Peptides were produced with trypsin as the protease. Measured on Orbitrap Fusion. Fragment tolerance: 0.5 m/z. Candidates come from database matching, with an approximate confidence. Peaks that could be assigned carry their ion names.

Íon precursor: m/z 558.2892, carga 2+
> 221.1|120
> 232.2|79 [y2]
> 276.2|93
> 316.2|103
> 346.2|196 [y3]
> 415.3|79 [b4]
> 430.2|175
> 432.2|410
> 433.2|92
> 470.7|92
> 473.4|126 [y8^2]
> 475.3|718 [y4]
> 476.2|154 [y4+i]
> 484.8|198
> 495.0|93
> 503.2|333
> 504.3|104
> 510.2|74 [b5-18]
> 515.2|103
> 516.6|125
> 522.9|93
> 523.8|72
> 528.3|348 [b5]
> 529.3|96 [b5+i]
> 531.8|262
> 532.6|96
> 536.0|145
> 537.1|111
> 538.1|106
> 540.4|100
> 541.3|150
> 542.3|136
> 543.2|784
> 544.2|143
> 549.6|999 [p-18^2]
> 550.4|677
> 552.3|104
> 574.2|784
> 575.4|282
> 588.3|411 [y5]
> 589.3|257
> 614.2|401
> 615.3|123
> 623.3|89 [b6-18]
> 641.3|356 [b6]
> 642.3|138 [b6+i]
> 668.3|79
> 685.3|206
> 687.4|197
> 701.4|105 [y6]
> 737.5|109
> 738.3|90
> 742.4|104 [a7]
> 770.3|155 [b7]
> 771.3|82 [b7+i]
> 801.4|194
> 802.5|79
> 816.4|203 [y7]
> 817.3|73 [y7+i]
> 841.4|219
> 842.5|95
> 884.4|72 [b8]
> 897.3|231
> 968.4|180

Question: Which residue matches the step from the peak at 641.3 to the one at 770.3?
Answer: That is a gap of 129.0, so it matches glutamate (E) (residue mass 129.0).

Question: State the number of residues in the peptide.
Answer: 10 residues long.

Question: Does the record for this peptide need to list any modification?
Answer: The answer is no.

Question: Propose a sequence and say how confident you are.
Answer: GLEDLLENGR (very strong)